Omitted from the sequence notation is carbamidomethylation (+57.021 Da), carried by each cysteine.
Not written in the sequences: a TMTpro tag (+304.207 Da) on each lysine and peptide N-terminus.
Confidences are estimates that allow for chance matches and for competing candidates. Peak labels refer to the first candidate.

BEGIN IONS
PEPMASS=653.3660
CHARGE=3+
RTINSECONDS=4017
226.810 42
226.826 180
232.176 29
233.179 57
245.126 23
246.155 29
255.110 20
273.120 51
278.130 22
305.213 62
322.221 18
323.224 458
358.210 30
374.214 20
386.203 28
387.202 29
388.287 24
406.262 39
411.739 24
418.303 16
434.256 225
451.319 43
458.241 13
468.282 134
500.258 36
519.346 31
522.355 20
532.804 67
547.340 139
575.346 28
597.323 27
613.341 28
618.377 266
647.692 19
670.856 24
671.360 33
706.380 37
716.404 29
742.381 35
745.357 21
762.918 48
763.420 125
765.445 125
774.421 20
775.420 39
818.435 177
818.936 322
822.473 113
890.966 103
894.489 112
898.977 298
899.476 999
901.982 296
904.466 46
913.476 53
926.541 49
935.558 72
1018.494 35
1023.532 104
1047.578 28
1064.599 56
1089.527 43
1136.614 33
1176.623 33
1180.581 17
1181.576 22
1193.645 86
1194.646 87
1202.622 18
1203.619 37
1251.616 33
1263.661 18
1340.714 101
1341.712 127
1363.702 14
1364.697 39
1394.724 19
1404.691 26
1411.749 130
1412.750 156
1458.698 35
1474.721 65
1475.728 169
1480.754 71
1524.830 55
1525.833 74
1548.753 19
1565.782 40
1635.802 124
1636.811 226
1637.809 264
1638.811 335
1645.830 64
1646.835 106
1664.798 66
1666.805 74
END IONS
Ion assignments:
* 618.377 = b3
* 434.256 = b1
* 1412.750 = y10 iso1
* 547.340 = b2
* 1411.749 = y10
* 1341.712 = y9 iso1
* 822.473 = y5-NH3
* 1340.714 = y9
* 1525.833 = y11 iso1
* 305.213 = whole tag
* 1524.830 = y11
* 762.918 = y11²⁺
* 451.319 = y1
* 406.262 = a1
* 706.380 = y10²⁺
* 671.360 = y9²⁺ iso1
* 519.346 = a2
* 613.341 = y8²⁺
* 670.856 = y9²⁺
* 411.739 = y5-NH3²⁺
* 522.355 = y2
* 647.692 = precursor-NH3³⁺
* 1394.724 = y10-NH3
Proposed peptides:
1. EIAN(+0.98)ERTVSMAK	70%
Neutral mass: 1957.076 Da

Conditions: Digestion: trypsin. These spectra were measured on Orbitrap Fusion Lumos.